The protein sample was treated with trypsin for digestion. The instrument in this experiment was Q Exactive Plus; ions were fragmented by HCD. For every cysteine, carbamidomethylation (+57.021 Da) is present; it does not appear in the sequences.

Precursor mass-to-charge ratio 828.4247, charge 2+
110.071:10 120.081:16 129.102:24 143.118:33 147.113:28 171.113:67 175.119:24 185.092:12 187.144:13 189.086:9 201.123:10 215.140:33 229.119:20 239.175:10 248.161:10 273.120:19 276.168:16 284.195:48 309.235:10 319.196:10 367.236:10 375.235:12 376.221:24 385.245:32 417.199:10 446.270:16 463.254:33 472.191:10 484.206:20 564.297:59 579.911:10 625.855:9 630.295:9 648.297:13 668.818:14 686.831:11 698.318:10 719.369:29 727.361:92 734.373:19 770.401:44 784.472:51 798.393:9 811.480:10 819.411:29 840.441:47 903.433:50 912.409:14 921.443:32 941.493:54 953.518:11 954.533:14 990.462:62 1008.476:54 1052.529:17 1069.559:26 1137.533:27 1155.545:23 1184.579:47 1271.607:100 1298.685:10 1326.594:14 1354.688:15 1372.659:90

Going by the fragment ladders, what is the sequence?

The uncharged mass of the precursor at m/z 828.4247 (2+) is 1654.835 Da.

For the y series, read from the C-terminus and start from water plus a proton (19.018):
y1 147.113: +128.095 = K
y2 248.161: +101.048 = T
y3 319.196: +71.035 = A
y4 376.221: +57.025 = G
y5 463.254: +87.033 = S
y6 564.297: +101.043 = T
y7 727.361: +163.064 = Y
y8 840.441: +113.080 = L/I
y9 941.493: +101.052 = T
y10 1069.559: +128.066 = Q
y11 1184.579: +115.020 = D
y12 1271.607: +87.028 = S
y13 1372.659: +101.052 = T
Mass difference, last y ion to MH+: 283.18 = a gap of unknown composition

b ions read from the N-terminal end; the starting point is a proton (1.007):
b2 171.113: +170.106 = perhaps A + V, or G + L/I (order unknown)
b3 284.195: +113.082 = L/I
b4 385.245: +101.050 = T

Result: <gap 170.106>LTSDQTLYTSGATK, incomplete where a mass is shown. Each L may be isoleucine.

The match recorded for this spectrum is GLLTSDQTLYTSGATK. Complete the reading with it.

GL weighs 170.106, for the gap of 170.106.
Total: 1654.841 Da calculated, 1654.835 Da from the precursor.

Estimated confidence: confident, 99%
Marked peaks: 129.102: y1-H2O+, 143.118: a2+, 147.113: y1+, 171.113: b2+, 187.144: int(LT-CO), 189.086: int(TS), 215.140: int(LT), 248.161: y2+, 284.195: b3+, 319.196: y3+, 367.236: b4-H2O+, 376.221: y4+, 385.245: b4+, 417.199: int(LTSD), 463.254: y5+, 564.297: y6+, 686.831: y13++, 727.361: y7+, 734.373: y14-H2O++, 798.393: b8-H2O+, 819.411: p-H2O++, 840.441: y8+, 941.493: y9+, 1052.529: y10-NH3+, 1069.559: y10+, 1184.579: y11+, 1271.607: y12+, 1372.659: y13+